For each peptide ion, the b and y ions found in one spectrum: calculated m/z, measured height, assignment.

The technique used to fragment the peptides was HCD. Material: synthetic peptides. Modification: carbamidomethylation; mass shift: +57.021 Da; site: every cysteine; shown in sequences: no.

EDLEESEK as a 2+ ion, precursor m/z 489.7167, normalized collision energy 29
m/z:147.113 rel:40.0 annotation:y1
m/z:245.077 rel:21.0 annotation:b2
m/z:276.155 rel:13.0 annotation:y2
m/z:358.161 rel:6.0 annotation:b3
m/z:363.187 rel:58.0 annotation:y3
m/z:367.682 rel:12.0 annotation:y6^2
m/z:487.203 rel:2.0 annotation:b4
m/z:492.230 rel:85.0 annotation:y4
m/z:621.273 rel:100.0 annotation:y5
m/z:734.357 rel:47.0 annotation:y6
m/z:849.384 rel:15.0 annotation:y7

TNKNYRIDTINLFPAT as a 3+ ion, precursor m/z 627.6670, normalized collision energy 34
m/z:120.066 rel:21.0 annotation:y1
m/z:191.103 rel:10.0 annotation:y2
m/z:216.098 rel:12.0 annotation:b2
m/z:288.155 rel:100.0 annotation:y3
m/z:344.193 rel:2.0 annotation:b3
m/z:389.204 rel:1.0 annotation:b6^2
m/z:435.224 rel:5.0 annotation:y4
m/z:458.236 rel:3.0 annotation:b4
m/z:503.259 rel:8.0 annotation:b8^2
m/z:553.783 rel:18.0 annotation:b9^2
m/z:610.325 rel:21.0 annotation:b10^2
m/z:667.347 rel:95.0 annotation:b11^2
m/z:723.889 rel:33.0 annotation:b12^2
m/z:777.400 rel:4.0 annotation:b6
m/z:797.423 rel:5.0 annotation:b13^2
m/z:890.484 rel:2.0 annotation:b7
m/z:991.509 rel:5.0 annotation:y9
m/z:1005.511 rel:8.0 annotation:b8
m/z:1106.559 rel:4.0 annotation:b9
m/z:1219.643 rel:6.0 annotation:b10
m/z:1333.686 rel:15.0 annotation:b11
m/z:1446.770 rel:5.0 annotation:b12

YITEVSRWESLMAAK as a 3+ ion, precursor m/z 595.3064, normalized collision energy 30
m/z:147.113 rel:11.0 annotation:y1
m/z:218.150 rel:6.0 annotation:y2
m/z:277.155 rel:11.0 annotation:b2
m/z:289.187 rel:5.0 annotation:y3
m/z:420.228 rel:3.0 annotation:y4
m/z:589.803 rel:4.0 annotation:y10^2
m/z:620.344 rel:3.0 annotation:y6
m/z:639.337 rel:10.0 annotation:y11^2
m/z:703.858 rel:9.0 annotation:y12^2
m/z:754.382 rel:100.0 annotation:y13^2
m/z:810.924 rel:9.0 annotation:y14^2

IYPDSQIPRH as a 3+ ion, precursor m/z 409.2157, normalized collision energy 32
m/z:156.077 rel:83.0 annotation:y1
m/z:205.119 rel:4.0 annotation:y3^2
m/z:277.155 rel:8.0 annotation:b2
m/z:312.178 rel:7.0 annotation:y2
m/z:409.231 rel:100.0 annotation:y3
m/z:475.246 rel:16.0 annotation:y8^2
m/z:522.315 rel:32.0 annotation:y4
m/z:650.373 rel:13.0 annotation:y5
m/z:737.405 rel:56.0 annotation:y6
m/z:852.432 rel:58.0 annotation:y7

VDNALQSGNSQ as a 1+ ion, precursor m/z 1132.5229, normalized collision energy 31
m/z:234.108 rel:25.0 annotation:y2
m/z:329.146 rel:43.0 annotation:b3
m/z:348.151 rel:10.0 annotation:y3
m/z:400.183 rel:100.0 annotation:b4
m/z:492.205 rel:25.0 annotation:y5
m/z:513.267 rel:39.0 annotation:b5
m/z:620.263 rel:33.0 annotation:y6
m/z:641.325 rel:25.0 annotation:b6
m/z:728.357 rel:16.0 annotation:b7
m/z:733.348 rel:20.0 annotation:y7
m/z:785.379 rel:11.0 annotation:b8
m/z:899.422 rel:11.0 annotation:b9
m/z:986.454 rel:12.0 annotation:b10

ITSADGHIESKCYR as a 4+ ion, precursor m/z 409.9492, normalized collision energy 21
m/z:215.139 rel:13.0 annotation:b2
m/z:357.174 rel:11.0 annotation:y5^2
m/z:383.854 rel:9.0 annotation:y9^3
m/z:421.695 rel:2.0 annotation:y6^2
m/z:422.196 rel:4.0 annotation:y10^3
m/z:445.875 rel:10.0 annotation:y11^3
m/z:474.886 rel:100.0 annotation:y12^3
m/z:478.237 rel:4.0 annotation:y7^2
m/z:488.226 rel:7.0 annotation:b13^3
m/z:498.213 rel:4.0 annotation:y3
m/z:508.568 rel:77.0 annotation:y13^3
m/z:546.766 rel:4.0 annotation:y8^2
m/z:575.277 rel:12.0 annotation:y9^2
m/z:632.791 rel:45.0 annotation:y10^2
m/z:668.309 rel:54.0 annotation:y11^2
m/z:711.825 rel:21.0 annotation:y12^2
m/z:713.340 rel:3.0 annotation:y5
m/z:842.383 rel:2.0 annotation:y6
m/z:955.467 rel:1.0 annotation:y7

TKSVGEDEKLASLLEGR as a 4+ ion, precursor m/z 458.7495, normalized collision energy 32
m/z:175.119 rel:12.0 annotation:y1
m/z:230.150 rel:15.0 annotation:b2
m/z:232.140 rel:41.0 annotation:y2
m/z:237.637 rel:9.0 annotation:y4^2
m/z:317.182 rel:5.0 annotation:b3
m/z:361.183 rel:100.0 annotation:y3
m/z:363.193 rel:2.0 annotation:b10^3
m/z:416.250 rel:4.0 annotation:b4
m/z:453.577 rel:2.0 annotation:b13^3
m/z:473.272 rel:3.0 annotation:b5
m/z:474.267 rel:60.0 annotation:y4
m/z:487.743 rel:1.0 annotation:b9^2
m/z:544.285 rel:5.0 annotation:b10^2
m/z:579.804 rel:4.0 annotation:b11^2
m/z:587.351 rel:4.0 annotation:y5
m/z:602.314 rel:5.0 annotation:b6
m/z:615.838 rel:2.0 annotation:y11^2
m/z:623.320 rel:8.0 annotation:b12^2
m/z:674.383 rel:3.0 annotation:y6
m/z:679.862 rel:3.0 annotation:b13^2
m/z:680.359 rel:2.0 annotation:y12^2
m/z:708.870 rel:1.0 annotation:y13^2
m/z:717.341 rel:5.0 annotation:b7
m/z:846.384 rel:5.0 annotation:b8
m/z:858.504 rel:2.0 annotation:y8
m/z:974.479 rel:4.0 annotation:b9
m/z:1087.563 rel:2.0 annotation:b10
m/z:1158.600 rel:1.0 annotation:b11

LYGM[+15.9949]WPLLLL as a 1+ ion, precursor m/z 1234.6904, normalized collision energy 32
m/z:245.186 rel:12.0 annotation:y2
m/z:334.176 rel:57.0 annotation:b3
m/z:358.270 rel:13.0 annotation:y3
m/z:481.212 rel:67.0 annotation:b4
m/z:568.407 rel:100.0 annotation:y5
m/z:667.291 rel:40.0 annotation:b5
m/z:754.486 rel:30.0 annotation:y6
m/z:764.344 rel:24.0 annotation:b6
m/z:877.428 rel:49.0 annotation:b7
m/z:990.512 rel:36.0 annotation:b8
m/z:1103.596 rel:12.0 annotation:b9

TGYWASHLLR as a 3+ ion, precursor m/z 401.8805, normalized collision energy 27
m/z:159.076 rel:29.0 annotation:b2
m/z:175.119 rel:15.0 annotation:y1
m/z:269.677 rel:16.0 annotation:y4^2
m/z:288.203 rel:13.0 annotation:y2
m/z:313.193 rel:20.0 annotation:y5^2
m/z:348.711 rel:41.0 annotation:y6^2
m/z:401.287 rel:35.0 annotation:y3
m/z:441.751 rel:90.0 annotation:y7^2
m/z:523.283 rel:34.0 annotation:y8^2
m/z:538.346 rel:22.0 annotation:y4
m/z:551.793 rel:51.0 annotation:y9^2
m/z:625.378 rel:65.0 annotation:y5
m/z:696.415 rel:100.0 annotation:y6
m/z:882.494 rel:28.0 annotation:y7

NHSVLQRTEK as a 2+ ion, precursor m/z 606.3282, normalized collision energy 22
m/z:147.113 rel:20.0 annotation:y1
m/z:252.109 rel:79.0 annotation:b2
m/z:339.141 rel:18.0 annotation:b3
m/z:438.210 rel:13.0 annotation:b4
m/z:533.275 rel:74.0 annotation:b9^2
m/z:549.307 rel:46.0 annotation:y9^2
m/z:551.294 rel:10.0 annotation:b5
m/z:661.363 rel:17.0 annotation:y5
m/z:679.352 rel:11.0 annotation:b6
m/z:774.447 rel:22.0 annotation:y6
m/z:873.515 rel:22.0 annotation:y7
m/z:960.547 rel:100.0 annotation:y8
m/z:1065.544 rel:10.0 annotation:b9

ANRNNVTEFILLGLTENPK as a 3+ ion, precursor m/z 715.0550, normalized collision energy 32
m/z:147.113 rel:26.1 annotation:y1
m/z:244.166 rel:33.0 annotation:y2
m/z:358.208 rel:15.9 annotation:y3
m/z:450.220 rel:14.8 annotation:b8^2
m/z:487.251 rel:13.6 annotation:y4
m/z:523.754 rel:29.5 annotation:b9^2
m/z:580.296 rel:13.6 annotation:b10^2
m/z:588.299 rel:17.0 annotation:y5
m/z:669.343 rel:20.5 annotation:b6
m/z:701.383 rel:29.5 annotation:y6
m/z:758.404 rel:100.0 annotation:y7
m/z:871.488 rel:36.4 annotation:y8
m/z:893.478 rel:12.5 annotation:b16^2
m/z:899.433 rel:36.4 annotation:b8
m/z:984.572 rel:20.5 annotation:y9
m/z:1046.501 rel:48.9 annotation:b9
m/z:1159.585 rel:27.3 annotation:b10
m/z:1272.670 rel:25.0 annotation:b11